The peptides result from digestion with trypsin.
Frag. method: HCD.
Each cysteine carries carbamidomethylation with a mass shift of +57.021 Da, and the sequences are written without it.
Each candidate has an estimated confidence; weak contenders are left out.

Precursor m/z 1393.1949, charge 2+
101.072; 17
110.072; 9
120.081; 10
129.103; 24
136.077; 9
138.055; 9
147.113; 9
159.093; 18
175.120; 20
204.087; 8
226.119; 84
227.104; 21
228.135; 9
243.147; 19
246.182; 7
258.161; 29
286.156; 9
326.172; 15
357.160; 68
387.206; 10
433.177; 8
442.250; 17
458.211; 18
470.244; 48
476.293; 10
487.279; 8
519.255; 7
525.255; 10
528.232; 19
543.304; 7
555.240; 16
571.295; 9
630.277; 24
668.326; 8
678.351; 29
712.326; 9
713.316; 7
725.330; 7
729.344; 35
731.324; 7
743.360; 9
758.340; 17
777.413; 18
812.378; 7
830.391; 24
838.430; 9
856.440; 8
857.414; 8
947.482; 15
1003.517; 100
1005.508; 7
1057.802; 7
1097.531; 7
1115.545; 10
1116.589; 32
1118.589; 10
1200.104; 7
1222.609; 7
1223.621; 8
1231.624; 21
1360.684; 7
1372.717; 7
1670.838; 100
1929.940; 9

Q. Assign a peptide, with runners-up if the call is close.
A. WVTPQMLCVPVNEDIPEVSDMVVK
Assignment confidence: secure
Also possible: none close

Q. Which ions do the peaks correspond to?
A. imm Q = 101.07, y1-H2O = 129.10, y1 = 147.11, imm W = 159.09, internal PQ = 226.12, internal PE = 227.10, y2 = 246.18, a2 = 258.16, b2 = 286.16, internal DIP = 326.17, internal PQM = 357.16, b3 = 387.21, internal VSDM = 433.18, internal TPQM = 458.21, internal PQML = 470.24, y4 = 476.29, internal PEVSD = 528.23, internal PVNED = 555.24, internal PQMLC = 630.28, internal PVNEDI = 668.33, y6 = 678.35, y13-NH3(2+) = 729.34, b6 = 743.36, y7 = 777.41, b7-H2O = 838.43, b7 = 856.44, y9 = 1003.52, b9-H2O = 1097.53, b9 = 1115.55, y10 = 1116.59, y21(2+) = 1200.10, y11 = 1231.62, y12 = 1360.68, y15 = 1670.84, y17 = 1929.94

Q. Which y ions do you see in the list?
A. y1, y2, y4, y6, y7, y9, y10, y11, y12, y15, y17 and y21.

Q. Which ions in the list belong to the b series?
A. b2, b3, b6, b7 and b9.

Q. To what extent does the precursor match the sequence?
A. Taking 1393.1841 as the calculated m/z, the error equals +7.8 ppm.